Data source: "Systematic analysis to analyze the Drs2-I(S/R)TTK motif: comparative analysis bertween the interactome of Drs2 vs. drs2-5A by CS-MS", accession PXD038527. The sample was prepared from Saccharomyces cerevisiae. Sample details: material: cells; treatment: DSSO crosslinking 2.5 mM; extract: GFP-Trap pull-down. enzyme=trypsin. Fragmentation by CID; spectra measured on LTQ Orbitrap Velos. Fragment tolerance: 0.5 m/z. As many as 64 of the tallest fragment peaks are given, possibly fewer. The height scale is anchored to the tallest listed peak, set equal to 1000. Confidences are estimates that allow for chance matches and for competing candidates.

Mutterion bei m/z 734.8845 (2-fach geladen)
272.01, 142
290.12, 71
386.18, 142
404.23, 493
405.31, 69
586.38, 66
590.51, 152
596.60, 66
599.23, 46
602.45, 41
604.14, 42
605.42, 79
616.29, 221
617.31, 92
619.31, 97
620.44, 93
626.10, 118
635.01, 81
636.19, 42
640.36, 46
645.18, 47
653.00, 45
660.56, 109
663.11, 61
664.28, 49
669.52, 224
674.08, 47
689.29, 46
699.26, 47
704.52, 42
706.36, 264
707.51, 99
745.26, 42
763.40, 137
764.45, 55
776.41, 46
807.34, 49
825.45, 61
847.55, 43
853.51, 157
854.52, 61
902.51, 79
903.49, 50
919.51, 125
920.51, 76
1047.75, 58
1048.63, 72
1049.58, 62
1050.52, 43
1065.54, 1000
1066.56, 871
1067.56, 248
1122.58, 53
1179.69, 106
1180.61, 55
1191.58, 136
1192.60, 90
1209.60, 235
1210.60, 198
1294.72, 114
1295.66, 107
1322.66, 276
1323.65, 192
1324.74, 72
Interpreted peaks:
b9 1065.54
y9 1066.56
y4 404.23
b12 1322.66
b6 706.36
y9 isotope 1067.56
b11 1209.60
y12 2+ 669.52
y6 616.29
b11 isotope 1210.60
b12 isotope 1323.65
b7 853.51
y10 2+ 590.51
y4-H2O or b4-NH3 386.18
b3-H2O 272.01
y7 763.40
b11-H2O 1191.58
y8 919.51
y11 2+ 626.10
y12-H2O 2+ 660.56
y10 1179.69
b6 isotope 707.51
y6 isotope 617.31
y8-NH3 902.51
y8 isotope 920.51
b3 290.12
y4 isotope 405.31
b7 isotope 854.52
a7 825.45
y7 isotope 764.45
y10 isotope 1180.61
b10 1122.58
y8-NH3 isotope 903.49
y6-NH3 599.23
b6-NH3 689.29
Assignment: MSAIFRFPDGSIK
Match confidence: 99%
Calculated mass: 1467.7544 Da; Precursor mass error: +0.0 ppm; Intensity explained: 78%; Bond coverage: 11 of 12; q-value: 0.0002; From protein: Phospholipid-transporting ATPase DRS2 (DRS2, P39524); Position in protein: 705-717; Organism: Saccharomyces cerevisiae; Observed mass: 1467.754 Da; Stretches of unproven order: P8-D9